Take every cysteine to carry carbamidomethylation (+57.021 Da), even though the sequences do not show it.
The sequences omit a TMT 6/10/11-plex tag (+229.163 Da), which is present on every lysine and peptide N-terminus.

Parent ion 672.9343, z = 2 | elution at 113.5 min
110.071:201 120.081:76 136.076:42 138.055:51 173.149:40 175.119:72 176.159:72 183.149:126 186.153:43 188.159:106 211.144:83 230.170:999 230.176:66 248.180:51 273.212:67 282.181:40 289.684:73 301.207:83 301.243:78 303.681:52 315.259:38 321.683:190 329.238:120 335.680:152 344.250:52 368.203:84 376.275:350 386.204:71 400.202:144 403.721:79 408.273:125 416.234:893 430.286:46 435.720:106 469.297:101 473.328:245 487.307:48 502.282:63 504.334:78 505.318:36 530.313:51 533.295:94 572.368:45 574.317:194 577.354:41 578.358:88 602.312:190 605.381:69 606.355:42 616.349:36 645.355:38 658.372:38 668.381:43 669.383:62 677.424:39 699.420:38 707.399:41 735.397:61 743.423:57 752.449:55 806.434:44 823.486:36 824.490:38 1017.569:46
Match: TGNLGALIK (favoured, 65%)
Measured neutral mass: 1343.854 Da
Fragment assignments:
230.170  cleaved tag
376.275  y1
502.282  b3
743.423  b6

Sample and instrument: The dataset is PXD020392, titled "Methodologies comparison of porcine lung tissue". The biological source of the sample is Sus scrofa domesticus. Digestion enzyme: trypsin. Setup: Orbitrap Fusion Lumos, HCD.